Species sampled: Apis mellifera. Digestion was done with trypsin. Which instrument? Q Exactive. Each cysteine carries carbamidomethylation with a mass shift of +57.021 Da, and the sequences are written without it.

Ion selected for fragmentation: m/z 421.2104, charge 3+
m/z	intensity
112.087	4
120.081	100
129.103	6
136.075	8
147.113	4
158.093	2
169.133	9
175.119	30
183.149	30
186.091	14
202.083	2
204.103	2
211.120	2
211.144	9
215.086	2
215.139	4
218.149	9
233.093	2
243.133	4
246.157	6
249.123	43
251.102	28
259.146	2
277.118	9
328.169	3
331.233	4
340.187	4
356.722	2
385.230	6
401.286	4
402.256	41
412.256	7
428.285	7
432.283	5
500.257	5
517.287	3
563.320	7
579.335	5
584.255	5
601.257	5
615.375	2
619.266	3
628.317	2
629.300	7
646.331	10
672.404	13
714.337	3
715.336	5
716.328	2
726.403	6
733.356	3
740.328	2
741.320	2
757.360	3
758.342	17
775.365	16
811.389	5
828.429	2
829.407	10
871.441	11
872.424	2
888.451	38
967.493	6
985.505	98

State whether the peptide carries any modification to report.
No, nothing to report.

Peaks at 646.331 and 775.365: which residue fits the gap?
For a gap of 129.034, the match is glutamate (E), with residue mass 129.043.

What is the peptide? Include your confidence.
1. FEPLEEDARR, probability 0.99

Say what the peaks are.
[(112.087, "Imm-R-NH3"), (120.081, "Imm-F"), (158.093, "y1-NH3"), (175.119, "y1"), (183.149, "int PL-CO"), (211.144, "int PL"), (215.139, "int LE-CO"), (243.133, "int LE"), (249.123, "a2"), (259.146, "y4^2+"), (277.118, "b2"), (340.187, "int EPL"), (385.230, "y3-NH3"), (402.256, "y3"), (500.257, "y4-NH3"), (517.287, "y4"), (584.255, "int PLEED"), (628.317, "y5-H2O"), (629.300, "y5-NH3"), (646.331, "y5"), (757.360, "y6-H2O"), (758.342, "y6-NH3"), (775.365, "y6"), (888.451, "y7"), (967.493, "y8-H2O"), (985.505, "y8")]

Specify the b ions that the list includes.
b2.

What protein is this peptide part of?
Uncharacterized protein LOC408421 (408421, A0A7M7RBU2), residues 73 to 82.

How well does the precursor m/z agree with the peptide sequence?
theoretical_mz=421.2106; error=-0.4 ppm.